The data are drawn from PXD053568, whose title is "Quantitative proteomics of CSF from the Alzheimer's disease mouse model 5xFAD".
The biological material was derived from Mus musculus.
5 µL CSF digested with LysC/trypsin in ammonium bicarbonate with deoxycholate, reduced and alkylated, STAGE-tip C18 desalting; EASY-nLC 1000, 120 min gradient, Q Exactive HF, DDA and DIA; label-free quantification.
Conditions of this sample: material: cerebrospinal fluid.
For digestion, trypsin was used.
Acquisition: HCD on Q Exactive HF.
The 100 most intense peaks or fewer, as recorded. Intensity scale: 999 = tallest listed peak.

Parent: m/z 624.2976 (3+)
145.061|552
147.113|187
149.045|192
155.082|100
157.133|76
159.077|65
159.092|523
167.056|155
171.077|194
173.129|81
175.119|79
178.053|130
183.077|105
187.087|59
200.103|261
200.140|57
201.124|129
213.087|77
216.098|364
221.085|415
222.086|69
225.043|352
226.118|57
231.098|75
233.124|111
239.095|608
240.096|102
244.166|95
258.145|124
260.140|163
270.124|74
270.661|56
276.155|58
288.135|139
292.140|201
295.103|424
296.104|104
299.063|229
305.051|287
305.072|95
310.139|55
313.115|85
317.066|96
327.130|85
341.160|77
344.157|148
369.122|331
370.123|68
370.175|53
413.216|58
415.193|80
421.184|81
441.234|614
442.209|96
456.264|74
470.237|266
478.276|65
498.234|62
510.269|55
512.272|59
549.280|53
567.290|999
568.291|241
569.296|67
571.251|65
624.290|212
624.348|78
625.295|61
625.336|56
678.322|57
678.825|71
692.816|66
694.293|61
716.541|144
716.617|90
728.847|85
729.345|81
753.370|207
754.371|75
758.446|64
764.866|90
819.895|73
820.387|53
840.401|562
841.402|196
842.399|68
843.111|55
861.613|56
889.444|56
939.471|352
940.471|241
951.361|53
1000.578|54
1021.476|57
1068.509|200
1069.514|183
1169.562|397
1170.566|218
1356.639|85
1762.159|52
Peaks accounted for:
m/z 145.061: b2
m/z 147.113: y1
m/z 159.092: imm(W)
m/z 216.098: b3
m/z 258.145: y2-H2O
m/z 276.155: y2
m/z 327.130: b4-NH3
m/z 344.157: b4
m/z 415.193: b5
m/z 421.184: PH(cam)E internal
m/z 470.237: y3
m/z 498.234: b6-H2O
m/z 549.280: y4-H2O
m/z 567.290: y4
m/z 568.291: y4+i
m/z 569.296: y4+2i
m/z 678.322: y10²⁺
m/z 678.825: y10²⁺+i
m/z 728.847: y11²⁺
m/z 729.345: y11²⁺+i
m/z 753.370: y5
m/z 754.371: y5+i
m/z 840.401: y6
m/z 841.402: y6+i
m/z 842.399: y6+2i
m/z 939.471: y7
m/z 940.471: y7+i
m/z 1068.509: y8
m/z 1069.514: y8+i
m/z 1169.562: y9
m/z 1170.566: y9+i
Peptide matches:
1. SGAQATWTEVSWPH(cam)EK: medium